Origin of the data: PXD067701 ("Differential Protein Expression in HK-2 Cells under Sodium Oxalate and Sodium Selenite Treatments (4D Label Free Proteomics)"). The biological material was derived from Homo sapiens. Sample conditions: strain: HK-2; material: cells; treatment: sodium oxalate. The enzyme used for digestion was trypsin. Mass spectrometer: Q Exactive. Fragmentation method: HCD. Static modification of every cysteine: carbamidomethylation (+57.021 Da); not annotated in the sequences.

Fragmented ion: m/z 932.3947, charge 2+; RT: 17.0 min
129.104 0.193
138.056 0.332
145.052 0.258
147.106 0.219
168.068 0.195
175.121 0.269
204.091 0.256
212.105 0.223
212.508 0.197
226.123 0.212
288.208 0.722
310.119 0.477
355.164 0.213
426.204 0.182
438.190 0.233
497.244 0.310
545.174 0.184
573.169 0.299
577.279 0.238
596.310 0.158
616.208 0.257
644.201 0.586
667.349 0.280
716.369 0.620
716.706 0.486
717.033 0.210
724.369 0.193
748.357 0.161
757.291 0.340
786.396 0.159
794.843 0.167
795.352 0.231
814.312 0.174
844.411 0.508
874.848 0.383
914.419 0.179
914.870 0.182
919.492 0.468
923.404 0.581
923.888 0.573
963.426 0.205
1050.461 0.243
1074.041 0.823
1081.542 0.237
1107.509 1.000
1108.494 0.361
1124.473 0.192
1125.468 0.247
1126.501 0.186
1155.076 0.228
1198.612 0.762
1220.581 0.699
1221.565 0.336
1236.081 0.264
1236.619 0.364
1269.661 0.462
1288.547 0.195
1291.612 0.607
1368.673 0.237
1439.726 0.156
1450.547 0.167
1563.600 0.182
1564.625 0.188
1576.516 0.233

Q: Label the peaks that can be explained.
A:
* 175.121 = y_1 +R
* 288.208 = y_2 +I
* 748.357 = y_6
* 963.426 = y_8 +TN
* 1050.461 = y_9 +S
* 1107.509 = y_10 +G
* 1220.581 = y_11 +L
* 1291.612 = y_12 +A
* 794.843 = y_14++ +CH
* 573.169 = b_4
* 644.201 = b_5 +A
* 757.291 = b_6 +L
* 814.312 = b_7 +G
* 616.208 = a_5
* 923.888 = precursor-NH3++
* 795.352 = y_14++ isotope

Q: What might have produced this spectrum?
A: CDCHALGSTNGQCDIR
Match probability: 99%

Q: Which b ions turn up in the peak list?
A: b4, b5, b6 and b7.

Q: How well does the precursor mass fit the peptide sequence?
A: Using the theoretical m/z of 932.3802, one obtains an error of +15.6 ppm.

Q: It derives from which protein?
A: Laminin subunit gamma-1 (LAMC1, P11047), residues 935 to 950.